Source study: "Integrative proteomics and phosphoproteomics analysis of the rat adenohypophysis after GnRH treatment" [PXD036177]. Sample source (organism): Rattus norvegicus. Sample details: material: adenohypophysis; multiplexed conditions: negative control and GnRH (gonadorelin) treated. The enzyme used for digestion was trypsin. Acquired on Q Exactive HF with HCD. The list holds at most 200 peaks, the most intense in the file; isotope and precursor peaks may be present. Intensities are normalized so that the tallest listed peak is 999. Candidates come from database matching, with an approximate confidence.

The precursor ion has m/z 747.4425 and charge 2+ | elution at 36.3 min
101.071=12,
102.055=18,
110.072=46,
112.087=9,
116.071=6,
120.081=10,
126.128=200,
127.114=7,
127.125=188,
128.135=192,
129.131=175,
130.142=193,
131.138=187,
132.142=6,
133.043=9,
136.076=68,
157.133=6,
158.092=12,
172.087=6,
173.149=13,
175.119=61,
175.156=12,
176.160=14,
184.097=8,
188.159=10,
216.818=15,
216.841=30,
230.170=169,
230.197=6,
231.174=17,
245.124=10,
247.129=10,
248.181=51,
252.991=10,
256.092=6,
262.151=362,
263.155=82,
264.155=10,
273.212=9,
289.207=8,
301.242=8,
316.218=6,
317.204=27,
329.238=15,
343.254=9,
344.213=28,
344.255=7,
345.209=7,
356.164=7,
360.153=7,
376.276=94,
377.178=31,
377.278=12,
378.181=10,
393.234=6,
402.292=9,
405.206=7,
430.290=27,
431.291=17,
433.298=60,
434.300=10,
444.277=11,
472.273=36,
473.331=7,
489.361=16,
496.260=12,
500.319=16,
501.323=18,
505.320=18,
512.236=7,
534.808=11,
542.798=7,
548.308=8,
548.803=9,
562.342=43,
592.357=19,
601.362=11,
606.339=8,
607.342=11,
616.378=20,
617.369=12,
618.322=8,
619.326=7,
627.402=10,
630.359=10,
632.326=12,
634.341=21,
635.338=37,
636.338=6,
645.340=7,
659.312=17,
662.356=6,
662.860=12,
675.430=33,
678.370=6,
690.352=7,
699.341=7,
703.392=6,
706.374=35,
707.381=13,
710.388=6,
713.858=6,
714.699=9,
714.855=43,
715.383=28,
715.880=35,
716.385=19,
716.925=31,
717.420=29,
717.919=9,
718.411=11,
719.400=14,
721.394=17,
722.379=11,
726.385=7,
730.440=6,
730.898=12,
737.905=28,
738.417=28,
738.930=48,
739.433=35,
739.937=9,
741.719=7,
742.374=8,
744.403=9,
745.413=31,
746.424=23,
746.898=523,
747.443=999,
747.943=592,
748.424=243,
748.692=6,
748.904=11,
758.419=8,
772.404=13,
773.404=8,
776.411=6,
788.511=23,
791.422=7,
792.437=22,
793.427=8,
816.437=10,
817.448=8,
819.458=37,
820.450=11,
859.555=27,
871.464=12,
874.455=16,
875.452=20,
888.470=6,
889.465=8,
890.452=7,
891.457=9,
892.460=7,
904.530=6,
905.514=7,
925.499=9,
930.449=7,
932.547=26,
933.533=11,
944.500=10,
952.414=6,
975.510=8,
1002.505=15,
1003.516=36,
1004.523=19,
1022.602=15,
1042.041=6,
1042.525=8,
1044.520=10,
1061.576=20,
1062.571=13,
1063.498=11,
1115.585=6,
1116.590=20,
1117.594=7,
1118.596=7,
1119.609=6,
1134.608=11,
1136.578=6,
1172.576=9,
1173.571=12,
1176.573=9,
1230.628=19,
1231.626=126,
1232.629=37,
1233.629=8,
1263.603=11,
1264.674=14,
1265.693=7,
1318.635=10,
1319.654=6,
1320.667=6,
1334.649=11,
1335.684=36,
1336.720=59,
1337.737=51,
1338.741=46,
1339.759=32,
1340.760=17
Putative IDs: {"[TMT6plex]-NQYALIEGK[TMT6plex]": "99%"}
PTMs: a TMT 6/10/11-plex tag on the N-terminus and a TMT 6/10/11-plex tag on K9 | Chemical formula: C62[13C]8H114N14[15N]2O19 | Precursor error: +3.3 ppm | Intensity explained: 51% | Backbone bonds with an ion: 8 of 8 | Protein match: Vascular endothelial growth factor receptor 2 (Kdr, O08775) | Residues: 498-506 | Observed mass: 1492.870 Da
Fragment ions: 101.071 = immonium Q; 102.055 = immonium E; 126.128 = reporter ion; 127.125 = reporter ion; 128.135 = reporter ion; 129.131 = reporter ion; 130.142 = reporter ion; 131.138 = reporter ion; 132.142 = reporter ion isotope; 136.076 = immonium Y; 230.170 = cleaved tag; 231.174 = cleaved tag isotope; 316.218 = a1; 344.213 = b1; 376.276 = y1; 377.278 = y1 isotope; 433.298 = y2; 434.300 = y2 isotope; 444.277 = a2; 472.273 = b2; 562.342 = y3; 607.342 = a3; 635.338 = b3; 636.338 = b3 isotope; 675.430 = y4; 706.374 = b4; 707.381 = b4 isotope; 738.930 = p-NH3^2; 739.433 = p-NH3^2 isotope; 739.937 = p-NH3^2 2nd isotope; 747.443 = p^2; 747.943 = p^2 isotope; 788.511 = y5; 819.458 = b5; 859.555 = y6; 932.547 = b6; 1022.602 = y7; 1061.576 = b7; 1062.571 = b7 isotope; 1118.596 = b8